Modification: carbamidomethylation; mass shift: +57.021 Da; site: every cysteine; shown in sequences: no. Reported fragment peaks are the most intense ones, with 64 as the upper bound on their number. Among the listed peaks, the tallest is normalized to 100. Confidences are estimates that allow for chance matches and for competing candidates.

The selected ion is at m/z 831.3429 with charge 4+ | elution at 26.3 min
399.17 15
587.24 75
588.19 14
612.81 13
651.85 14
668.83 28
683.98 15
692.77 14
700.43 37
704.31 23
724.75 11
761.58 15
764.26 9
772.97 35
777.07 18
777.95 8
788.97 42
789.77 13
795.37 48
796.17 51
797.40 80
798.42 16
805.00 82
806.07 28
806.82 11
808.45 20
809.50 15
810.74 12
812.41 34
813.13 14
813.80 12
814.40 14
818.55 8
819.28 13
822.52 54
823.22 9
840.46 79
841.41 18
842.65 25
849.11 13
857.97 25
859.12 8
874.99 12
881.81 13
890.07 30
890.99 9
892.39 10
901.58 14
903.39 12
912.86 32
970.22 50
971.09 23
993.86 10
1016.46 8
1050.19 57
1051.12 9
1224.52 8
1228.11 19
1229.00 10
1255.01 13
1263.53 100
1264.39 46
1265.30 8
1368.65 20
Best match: M(+15.99)EYSHEVNSMCCVASNANHGCAPIPEEGR (confidence 0.50) / MEYSHEVNSM(+15.99)CCVASNANHGCAPIPEEGR (confidence 0.50)
From protein: NifU homolog involved in Fe-S cluster formation (B2M23_11430, A0AAC9W3I2); Residues: 1-29; Organism: Eubacterium limosum; Measured neutral mass: 3321.342 Da
Identified fragments for the leading candidate:
399.17 15 [y7²⁺]
587.24 75 [y5]
588.19 14 [y5+i]
612.81 13 [b10²⁺]
651.85 14 [?]
668.83 28 [y12²⁺]
683.98 15 [?]
692.77 14 [b11²⁺]
700.43 37 [y6]
704.31 23 [y13²⁺]
724.75 11 [?]
761.58 15 [y14²⁺]
764.26 9 [?]
772.97 35 [b12²⁺ or y21³⁺]
777.07 18 [?]
777.95 8 [?]
788.97 42 [?]
789.77 13 [?]
795.37 48 [?]
796.17 51 [?]
797.40 80 [y7]
798.42 16 [y7+i]
805.00 82 [y15²⁺]
806.07 28 [?]
806.82 11 [?]
808.45 20 [?]
809.50 15 [?]
810.74 12 [?]
812.41 34 [?]
813.13 14 [?]
813.80 12 [?]
814.40 14 [?]
818.55 8 [?]
819.28 13 [b21³⁺]
822.52 54 [b13²⁺]
823.22 9 [?]
840.46 79 [y16²⁺]
841.41 18 [?]
842.65 25 [?]
849.11 13 [?]
857.97 25 [b14²⁺]
859.12 8 [?]
874.99 12 [?]
881.81 13 [?]
890.07 30 [y17²⁺]
890.99 9 [?]
892.39 10 [b7]
901.58 14 [b15²⁺]
903.39 12 [?]
912.86 32 [b24³⁺]
970.22 50 [y18²⁺]
971.09 23 [?]
993.86 10 [b17²⁺]
1016.46 8 [y27³⁺]
1050.19 57 [y19²⁺ or b28³⁺]
1051.12 9 [?]
1224.52 8 [b10]
1228.11 19 [b21²⁺]
1229.00 10 [?]
1255.01 13 [?]
1263.53 100 [b22²⁺]
1264.39 46 [?]
1265.30 8 [?]
1368.65 20 [b24²⁺]

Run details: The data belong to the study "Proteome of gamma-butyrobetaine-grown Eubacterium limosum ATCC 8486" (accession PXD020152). Origin (species): Eubacterium limosum. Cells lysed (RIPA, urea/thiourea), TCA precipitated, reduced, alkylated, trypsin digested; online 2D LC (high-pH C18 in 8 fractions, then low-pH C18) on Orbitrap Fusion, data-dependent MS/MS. Sample details: strain: ATCC 8486; genome: CP019962.1; material: cells; treatment: gamma-butyrobetaine as growth substrate; dose: 50 mM; medium: defined anaerobic low salt medium. The proteins had been digested by trypsin. The mass spectrometer was Orbitrap Fusion. The fragment scans are low resolution (about ±0.5 m/z).